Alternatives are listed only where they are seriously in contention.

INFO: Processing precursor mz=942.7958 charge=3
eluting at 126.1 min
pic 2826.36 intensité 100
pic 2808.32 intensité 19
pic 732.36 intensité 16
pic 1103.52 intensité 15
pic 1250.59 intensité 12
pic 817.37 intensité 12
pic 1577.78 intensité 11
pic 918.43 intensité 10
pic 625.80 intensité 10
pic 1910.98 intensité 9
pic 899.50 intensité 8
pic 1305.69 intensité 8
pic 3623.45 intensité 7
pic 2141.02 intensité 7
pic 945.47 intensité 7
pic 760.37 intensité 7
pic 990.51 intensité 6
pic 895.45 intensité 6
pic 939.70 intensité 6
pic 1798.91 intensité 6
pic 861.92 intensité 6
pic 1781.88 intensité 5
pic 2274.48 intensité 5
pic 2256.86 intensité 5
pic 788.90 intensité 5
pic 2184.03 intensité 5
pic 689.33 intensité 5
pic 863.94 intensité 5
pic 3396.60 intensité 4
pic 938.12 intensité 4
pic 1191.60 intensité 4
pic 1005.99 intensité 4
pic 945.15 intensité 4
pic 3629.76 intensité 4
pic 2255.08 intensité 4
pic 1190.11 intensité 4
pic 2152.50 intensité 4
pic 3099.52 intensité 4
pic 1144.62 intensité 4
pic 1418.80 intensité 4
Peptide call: SGPFGQLFRPDNFIFGQTGAGNNWAK (prob. 90%)
Modifications: none; Formula: C130H184N36O36; Theoretical neutral mass: 2825.3674 Da; Precursor mass error: -0.6 ppm; Intensity explained: 50%; Bonds covered: 7 of 25; Species: Homo sapiens; Stretches of unproven order: S1-R9, P10-F13, G16-Q17, T18-G19, G21-K26
Explained peaks: 689.33 y6; 760.37 y7; 918.43 y9; 1103.52 y11; 1250.59 y12; 625.80 y12++; 990.51 b9; 732.36 b13++; 788.90 b14++; 2826.36 prec

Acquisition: This one is from Homo sapiens. Biopsies lysed in HEN buffer with NBF-Cl; persulfidated proteins enriched (dimedone-based switch) or total proteome after methanol/chloroform precipitation; trypsin digestion, HLB desalting; nanoLC C18 gradient, timsTOF Pro 2 PASEF DDA; PEAKS Online. The sample: material: esophageal biopsy. Cleaved with trypsin. Spectrometer: timsTOF Pro 2.